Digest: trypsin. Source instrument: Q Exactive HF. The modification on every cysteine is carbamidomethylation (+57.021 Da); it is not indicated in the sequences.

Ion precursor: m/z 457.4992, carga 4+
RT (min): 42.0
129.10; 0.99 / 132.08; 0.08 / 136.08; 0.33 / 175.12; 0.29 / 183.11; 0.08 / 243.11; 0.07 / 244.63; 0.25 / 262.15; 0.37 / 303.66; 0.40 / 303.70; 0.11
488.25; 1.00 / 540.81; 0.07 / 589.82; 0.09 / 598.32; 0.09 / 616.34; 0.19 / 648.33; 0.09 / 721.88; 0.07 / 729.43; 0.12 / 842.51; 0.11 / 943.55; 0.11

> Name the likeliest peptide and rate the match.
INQYIDHTLLKPESR (99%)

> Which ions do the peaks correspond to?
175.12 y1, 262.15 y2, 488.25 y4, 244.63 y4²⁺, 616.34 y5, 729.43 y6, 842.51 y7, 943.55 y8, 540.81 y9²⁺, 598.32 y10²⁺, 589.82 y10-NH3²⁺, 243.11 int(NQ), 136.08 imm. Y

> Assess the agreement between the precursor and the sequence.
The m/z calculates to 457.4994, so the error is -0.5 ppm.

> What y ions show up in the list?
y1, y2, y4, y5, y6, y7, y8, y9 and y10.

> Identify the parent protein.
Deoxyribose-phosphate aldolase (deoC, Q8DU34), residues 3 to 17.